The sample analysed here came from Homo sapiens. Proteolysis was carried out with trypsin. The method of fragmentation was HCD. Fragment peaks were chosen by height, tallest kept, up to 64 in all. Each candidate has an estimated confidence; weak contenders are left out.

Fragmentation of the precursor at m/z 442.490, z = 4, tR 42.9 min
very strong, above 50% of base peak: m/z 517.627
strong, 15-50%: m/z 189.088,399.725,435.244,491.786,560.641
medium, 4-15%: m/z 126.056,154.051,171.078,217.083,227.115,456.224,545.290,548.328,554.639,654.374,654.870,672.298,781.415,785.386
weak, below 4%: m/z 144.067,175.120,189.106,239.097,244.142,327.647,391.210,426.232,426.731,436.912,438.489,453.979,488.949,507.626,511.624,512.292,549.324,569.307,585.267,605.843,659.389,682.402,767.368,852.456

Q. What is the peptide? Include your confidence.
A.
1. SESRPDILAPRPWSR	0.99

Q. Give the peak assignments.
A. 175.120 -> y1; 189.088 -> a2; 217.083 -> b2; 244.142 -> y2-H2O; 327.647 -> b6-H2O²⁺; 391.210 -> y6-NH3²⁺; 399.725 -> y6²⁺; 426.731 -> y7-NH3²⁺; 435.244 -> y7²⁺; 456.224 -> int SRPD; 491.786 -> y8²⁺; 517.627 -> y13³⁺; 545.290 -> y4; 548.328 -> y9²⁺; 560.641 -> y14³⁺; 605.843 -> y10²⁺; 654.374 -> y11²⁺; 654.870 -> y11²⁺+i; 672.298 -> b6; 767.368 -> b7-H2O; 781.415 -> y6-NH3; 785.386 -> b7; 852.456 -> y7-NH3

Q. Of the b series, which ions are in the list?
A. b2, b6 and b7.

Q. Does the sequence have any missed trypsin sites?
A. Zero missed sites.